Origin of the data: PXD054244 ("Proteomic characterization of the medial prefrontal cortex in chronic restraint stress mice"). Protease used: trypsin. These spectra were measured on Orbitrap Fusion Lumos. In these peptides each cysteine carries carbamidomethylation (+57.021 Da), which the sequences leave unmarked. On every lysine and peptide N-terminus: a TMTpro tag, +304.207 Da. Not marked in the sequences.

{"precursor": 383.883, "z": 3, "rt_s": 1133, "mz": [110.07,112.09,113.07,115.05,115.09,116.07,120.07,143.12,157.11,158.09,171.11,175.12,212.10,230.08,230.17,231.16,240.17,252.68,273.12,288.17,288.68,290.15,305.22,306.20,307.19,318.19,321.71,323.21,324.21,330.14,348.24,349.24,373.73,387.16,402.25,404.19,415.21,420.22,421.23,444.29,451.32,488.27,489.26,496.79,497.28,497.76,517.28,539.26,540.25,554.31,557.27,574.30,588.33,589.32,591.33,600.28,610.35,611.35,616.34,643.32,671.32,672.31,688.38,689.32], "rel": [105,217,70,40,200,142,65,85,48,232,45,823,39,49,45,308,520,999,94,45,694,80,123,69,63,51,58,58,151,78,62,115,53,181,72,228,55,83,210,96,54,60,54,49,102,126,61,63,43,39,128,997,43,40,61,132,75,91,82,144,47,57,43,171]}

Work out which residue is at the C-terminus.
R (arginine).

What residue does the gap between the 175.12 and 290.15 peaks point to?
The difference is 115.03, which corresponds to aspartate (D), residue mass 115.03.

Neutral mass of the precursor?
Mass (neutral) 1148.627 Da, computed as (m/z − 1.00728) × 3.

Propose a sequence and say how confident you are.
* RDGLGGDR: 0.99

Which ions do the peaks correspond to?
175.12 y1, 290.15 y2, 404.19 y4, 517.28 y5, 574.30 y6, 689.32 y7, 231.16 b1++, 288.68 b2++, 373.73 b4++, 488.27 b7++, 157.11 y1-H2O, 158.09 y1-NH3, 273.12 y2-NH3, 330.14 y3-NH3, 387.16 y4-NH3, 557.27 y6-NH3, 671.32 y7-H2O, 616.34 b3-NH3, 115.05 internal-GG, 143.12 internal-GL-CO, 171.11 internal-GL, 230.08 internal-GGD, 112.09 imm. R-NH3

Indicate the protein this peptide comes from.
Metabotropic glycine receptor (Gpr158, Q8C419), residues 253 to 260.